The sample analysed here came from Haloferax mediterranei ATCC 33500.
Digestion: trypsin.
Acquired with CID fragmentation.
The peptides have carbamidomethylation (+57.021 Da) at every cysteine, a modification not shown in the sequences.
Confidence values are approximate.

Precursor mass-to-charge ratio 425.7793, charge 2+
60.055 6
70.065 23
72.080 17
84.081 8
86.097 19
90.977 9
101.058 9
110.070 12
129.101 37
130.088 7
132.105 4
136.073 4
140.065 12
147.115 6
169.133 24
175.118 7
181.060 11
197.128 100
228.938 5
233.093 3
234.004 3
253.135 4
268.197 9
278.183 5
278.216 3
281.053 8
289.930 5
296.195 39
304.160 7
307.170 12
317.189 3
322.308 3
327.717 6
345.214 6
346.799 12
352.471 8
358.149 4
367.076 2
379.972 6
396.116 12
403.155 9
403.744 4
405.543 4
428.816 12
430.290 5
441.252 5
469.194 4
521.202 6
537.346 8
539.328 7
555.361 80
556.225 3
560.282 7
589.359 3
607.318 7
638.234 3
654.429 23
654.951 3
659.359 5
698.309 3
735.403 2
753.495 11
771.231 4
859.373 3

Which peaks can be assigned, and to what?
ion	m/z
y1 +R	175.12
y5	555.36
y5++	278.18
y6 +V	654.43
y6++	327.72
y7 +V	753.50
b2 +PV	197.13
b3 +V	296.20
a2	169.13
a3	268.20
imm P	70.07
imm V	72.08
imm L/I	86.10

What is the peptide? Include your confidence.
PVVPLLGR [85%]; else none of these [15%]